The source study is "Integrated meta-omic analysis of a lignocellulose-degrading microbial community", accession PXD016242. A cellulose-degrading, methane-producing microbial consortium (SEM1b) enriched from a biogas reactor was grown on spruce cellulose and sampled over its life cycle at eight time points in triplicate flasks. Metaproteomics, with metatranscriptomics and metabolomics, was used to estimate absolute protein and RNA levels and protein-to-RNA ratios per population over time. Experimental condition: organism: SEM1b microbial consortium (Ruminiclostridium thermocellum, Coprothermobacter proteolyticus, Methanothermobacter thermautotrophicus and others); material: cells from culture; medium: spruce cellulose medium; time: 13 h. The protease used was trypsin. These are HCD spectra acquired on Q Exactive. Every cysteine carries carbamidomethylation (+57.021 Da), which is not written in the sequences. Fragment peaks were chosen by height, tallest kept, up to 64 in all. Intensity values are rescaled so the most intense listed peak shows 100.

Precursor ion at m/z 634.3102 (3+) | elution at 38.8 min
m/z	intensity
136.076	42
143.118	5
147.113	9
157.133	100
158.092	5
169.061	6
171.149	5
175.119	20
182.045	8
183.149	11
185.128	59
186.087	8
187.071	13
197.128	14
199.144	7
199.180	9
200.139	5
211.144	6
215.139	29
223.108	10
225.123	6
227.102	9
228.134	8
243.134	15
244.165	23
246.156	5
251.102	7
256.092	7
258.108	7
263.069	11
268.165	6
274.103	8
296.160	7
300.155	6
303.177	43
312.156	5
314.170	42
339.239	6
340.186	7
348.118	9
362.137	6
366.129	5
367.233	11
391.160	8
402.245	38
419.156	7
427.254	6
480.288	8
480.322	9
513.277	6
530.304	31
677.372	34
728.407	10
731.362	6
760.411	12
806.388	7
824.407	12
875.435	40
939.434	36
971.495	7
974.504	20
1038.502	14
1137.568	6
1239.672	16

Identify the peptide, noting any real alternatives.
AIEIADSYVDM[Oxidation]FQVGAR
Conf.: 0.99

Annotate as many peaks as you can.
157.133 -> a2; 185.128 -> b2; 303.177 -> y3; 314.170 -> b3; 136.076 -> Y immonium; 875.435 -> y8-64; 402.245 -> y4; 939.434 -> y8; 677.372 -> y6; 530.304 -> y5; 215.139 -> int IE-28; 974.504 -> y9-64; 175.119 -> y1; 243.134 -> int IE; 1038.502 -> y9; 187.071 -> int AD; 824.407 -> y7; 760.411 -> y7-64; 263.069 -> int DM[Oxidation]; 223.108 -> int SY-28; 348.118 -> int DSY-18; 228.134 -> int QV; 274.103 -> int ADS; 256.092 -> int ADS-18; 251.102 -> int SY; 296.160 -> b3-18; 362.137 -> int VDM[Oxidation]; 1137.568 -> y10-64; 513.277 -> y5-17; 225.123 -> int IE-18; 300.155 -> int IAD; 427.254 -> b4; 200.139 -> int QV-28; 246.156 -> y2; 158.092 -> y1-17; 366.129 -> int DSY

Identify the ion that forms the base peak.
The m/z 157.133 peak is a2, meaning the first 2 residues (AI), charge 1+, minus CO.